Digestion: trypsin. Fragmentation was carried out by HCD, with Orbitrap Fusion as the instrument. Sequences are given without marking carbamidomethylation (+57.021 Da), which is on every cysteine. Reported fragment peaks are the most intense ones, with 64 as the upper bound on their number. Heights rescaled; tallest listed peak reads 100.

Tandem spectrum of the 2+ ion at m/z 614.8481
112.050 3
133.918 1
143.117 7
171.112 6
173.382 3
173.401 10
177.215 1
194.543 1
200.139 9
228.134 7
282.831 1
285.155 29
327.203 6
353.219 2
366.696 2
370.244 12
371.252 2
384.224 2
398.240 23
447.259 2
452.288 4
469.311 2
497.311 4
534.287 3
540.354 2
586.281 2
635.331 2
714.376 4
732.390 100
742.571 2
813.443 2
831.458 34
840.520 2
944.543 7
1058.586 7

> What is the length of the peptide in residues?
It has 13 residues.

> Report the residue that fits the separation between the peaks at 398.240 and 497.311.
The gap is 99.071, which matches valine (V), residue mass 99.068.

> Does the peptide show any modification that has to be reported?
The answer is no.

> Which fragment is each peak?
143.117 a2, 171.112 b2, 200.139 y2-H2O, 228.134 NI internal, 285.155 b3, 327.203 VNI internal, 366.696 y8^2, 370.244 a4, 398.240 b4, 447.259 y5, 469.311 a5, 497.311 b5, 534.287 y6, 635.331 y7, 714.376 y8-H2O, 732.390 y8, 813.443 y9-H2O, 831.458 y9, 944.543 y10, 1058.586 y11

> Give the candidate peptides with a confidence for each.
1. AVNIVPTSTGAAK	confident

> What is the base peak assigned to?
Peak m/z 732.390 -> y8: the last 8 residues (PTSTGAAK), charge 1+.

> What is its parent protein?
Glyceraldehyde-3-phosphate dehydrogenase 2 (gap2, A0A0D8FX59), residues 203 to 215.

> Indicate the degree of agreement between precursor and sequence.
The theoretical m/z is 614.8484, which gives an error of -0.5 ppm.

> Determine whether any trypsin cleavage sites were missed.
No missed sites.